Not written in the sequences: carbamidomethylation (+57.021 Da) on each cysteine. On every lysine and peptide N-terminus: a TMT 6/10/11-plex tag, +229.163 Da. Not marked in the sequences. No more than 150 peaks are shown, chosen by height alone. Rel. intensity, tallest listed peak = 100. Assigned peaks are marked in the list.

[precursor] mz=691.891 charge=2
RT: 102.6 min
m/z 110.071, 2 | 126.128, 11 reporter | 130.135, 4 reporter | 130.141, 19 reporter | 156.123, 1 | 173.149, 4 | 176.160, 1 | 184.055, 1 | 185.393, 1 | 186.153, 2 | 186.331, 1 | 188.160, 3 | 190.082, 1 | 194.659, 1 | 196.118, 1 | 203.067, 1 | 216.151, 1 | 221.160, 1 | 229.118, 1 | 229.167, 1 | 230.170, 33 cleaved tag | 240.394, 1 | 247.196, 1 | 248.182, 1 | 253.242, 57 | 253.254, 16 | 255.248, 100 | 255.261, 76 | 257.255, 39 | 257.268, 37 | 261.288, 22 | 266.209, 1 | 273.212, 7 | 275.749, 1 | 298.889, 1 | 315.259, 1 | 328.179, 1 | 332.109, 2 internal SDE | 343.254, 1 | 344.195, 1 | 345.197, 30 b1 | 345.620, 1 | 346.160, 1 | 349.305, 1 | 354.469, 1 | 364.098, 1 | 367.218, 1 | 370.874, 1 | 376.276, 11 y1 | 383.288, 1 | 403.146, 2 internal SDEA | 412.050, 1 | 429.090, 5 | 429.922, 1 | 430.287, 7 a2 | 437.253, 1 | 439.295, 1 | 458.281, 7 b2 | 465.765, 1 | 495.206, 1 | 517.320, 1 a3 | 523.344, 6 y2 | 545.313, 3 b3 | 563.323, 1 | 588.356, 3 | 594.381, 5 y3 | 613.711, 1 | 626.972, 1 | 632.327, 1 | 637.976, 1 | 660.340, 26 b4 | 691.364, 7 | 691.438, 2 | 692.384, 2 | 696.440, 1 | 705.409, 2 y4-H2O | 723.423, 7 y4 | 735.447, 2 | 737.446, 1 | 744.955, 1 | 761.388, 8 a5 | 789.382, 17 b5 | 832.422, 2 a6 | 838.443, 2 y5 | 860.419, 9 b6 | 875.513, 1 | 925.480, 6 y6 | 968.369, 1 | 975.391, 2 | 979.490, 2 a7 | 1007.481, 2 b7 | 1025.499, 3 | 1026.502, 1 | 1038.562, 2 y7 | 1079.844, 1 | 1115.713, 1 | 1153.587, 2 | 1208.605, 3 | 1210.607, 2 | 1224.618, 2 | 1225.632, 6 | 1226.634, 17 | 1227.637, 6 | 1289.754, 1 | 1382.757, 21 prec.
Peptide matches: {"DISDEAFK": 0.90}
Modifications: only the fixed ones | Theoretical neutral mass: 1381.7495 Da | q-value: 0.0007 | Species: Cyprinodon variegatus | Neutral mass: 1381.767 Da | Order not fixed by the main ion series: none

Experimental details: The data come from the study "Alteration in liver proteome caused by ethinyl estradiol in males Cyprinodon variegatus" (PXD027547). Species of origin: Cyprinodon variegatus. Experimental condition: run type: fraction series; material: liver; sex: male; TMT mix: 5 ethinyl estradiol 100 ng/L pools and 5 solvent control (DMSO) pools; time: 7 days exposure. Digestion enzyme: trypsin. Instrument used: LTQ Orbitrap Elite.